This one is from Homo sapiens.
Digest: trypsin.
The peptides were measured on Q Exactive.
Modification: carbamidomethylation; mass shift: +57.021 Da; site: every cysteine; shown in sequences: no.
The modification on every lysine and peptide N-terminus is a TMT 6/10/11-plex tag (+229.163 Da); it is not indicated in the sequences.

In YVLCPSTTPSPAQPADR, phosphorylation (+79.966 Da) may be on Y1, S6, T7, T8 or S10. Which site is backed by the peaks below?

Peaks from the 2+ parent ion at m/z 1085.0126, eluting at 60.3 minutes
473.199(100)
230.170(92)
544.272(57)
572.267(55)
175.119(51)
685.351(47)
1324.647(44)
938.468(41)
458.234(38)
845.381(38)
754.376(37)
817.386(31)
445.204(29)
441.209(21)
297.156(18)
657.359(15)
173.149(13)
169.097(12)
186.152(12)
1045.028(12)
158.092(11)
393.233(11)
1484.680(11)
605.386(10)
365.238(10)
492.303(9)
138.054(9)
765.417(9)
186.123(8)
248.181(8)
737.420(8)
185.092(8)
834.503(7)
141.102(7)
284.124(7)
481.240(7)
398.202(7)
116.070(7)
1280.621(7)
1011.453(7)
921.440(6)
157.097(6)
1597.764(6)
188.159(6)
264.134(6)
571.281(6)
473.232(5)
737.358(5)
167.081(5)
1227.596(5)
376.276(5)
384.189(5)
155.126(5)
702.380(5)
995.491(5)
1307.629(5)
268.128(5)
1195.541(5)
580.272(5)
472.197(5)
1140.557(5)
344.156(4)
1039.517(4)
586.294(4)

For b1 at 473.199, b2 at 572.267 and b3 at 685.351, Y1 gives a match and placement on S6 gives none. b1 at 473.199, b2 at 572.267 and b3 at 685.351: consistent with Y1, not with T7. The ions b1 at 473.199, b2 at 572.267 and b3 at 685.351 fit Y1 and not T8. The modification is located at Y1, i.e. Y(ph)VLCPSTTPSPAQPADR.

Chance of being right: 0.99
Fragment ions:
175.119	y1
458.234	y4
586.294	y5
754.376	y7
938.468	y9
1039.517	y10
1140.557	y11
1227.596	y12
1324.647	y13
1484.680	y14
1597.764	y15
473.199	b1
572.267	b2
685.351	b3
845.381	b4
158.092	y1-NH3
344.156	y3-NH3
441.209	y4-NH3
737.358	y7-NH3
921.440	y9-NH3
1307.629	y13-NH3
1011.453	b6-H2O
445.204	a1
544.272	a2
657.359	a3
817.386	a4
141.102	int. PA-CO
157.097	int. PS-CO
167.081	int. PS-H2O
169.097	int. PA
185.092	int. PS
284.124	int. PAD
297.156	int. PAQ
384.189	int. SPAQ
481.240	int. PSPAQ
580.272	int. PAQPAD
230.170	intact tag